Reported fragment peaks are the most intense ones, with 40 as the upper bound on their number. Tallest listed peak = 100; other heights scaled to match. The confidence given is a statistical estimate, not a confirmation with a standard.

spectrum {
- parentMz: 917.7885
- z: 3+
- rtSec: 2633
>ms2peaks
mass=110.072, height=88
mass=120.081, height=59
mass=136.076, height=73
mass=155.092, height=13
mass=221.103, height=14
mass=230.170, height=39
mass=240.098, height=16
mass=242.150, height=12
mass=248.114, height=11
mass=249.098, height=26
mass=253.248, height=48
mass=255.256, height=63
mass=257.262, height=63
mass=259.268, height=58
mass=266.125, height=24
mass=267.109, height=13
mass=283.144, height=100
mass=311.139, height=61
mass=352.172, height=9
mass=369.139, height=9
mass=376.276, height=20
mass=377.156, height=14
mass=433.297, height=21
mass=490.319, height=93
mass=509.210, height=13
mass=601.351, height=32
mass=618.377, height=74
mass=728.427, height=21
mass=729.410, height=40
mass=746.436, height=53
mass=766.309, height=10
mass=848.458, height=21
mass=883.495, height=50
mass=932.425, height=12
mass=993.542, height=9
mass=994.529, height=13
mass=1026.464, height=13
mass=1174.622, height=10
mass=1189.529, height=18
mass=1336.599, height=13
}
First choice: FYLAGNHEQEFLQYQHQQGGK[TMT6plex]
Confidence: 99%
Runners-up: -
PTMs: a TMT 6/10/11-plex tag on K21
Elemental formula: C122[13C]4H180N33[15N]O36
Calculated mass: 2750.3404 Da
Observed mass: 2750.344 Da
Identified fragments: [(110.07, "Imm-H"), (120.08, "Imm-F"), (136.08, "Imm-Y"), (230.17, "tag ion"), (242.15, "internal-LQ"), (249.10, "internal-HE-H2O"), (266.13, "internal-QH"), (267.11, "internal-HE"), (283.14, "a2+"), (311.14, "b2+"), (376.28, "y1+"), (433.30, "y2+"), (490.32, "y3+"), (509.21, "internal-NHEQ"), (601.35, "y4-NH3+"), (618.38, "y4+"), (729.41, "y5-NH3+"), (746.44, "y5+"), (883.50, "y6+"), (932.43, "b8+"), (994.53, "y7-NH3+"), (1174.62, "y8+"), (1189.53, "b10+"), (1336.60, "b11+")]

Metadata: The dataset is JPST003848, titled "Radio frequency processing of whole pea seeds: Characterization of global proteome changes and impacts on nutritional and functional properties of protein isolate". In terms of species, the sample is from Lathyrus oleraceus subsp. oleraceus. Sample conditions: material: seed protein isolate. The enzyme used for digestion was trypsin. Spectra were acquired on Q Exactive.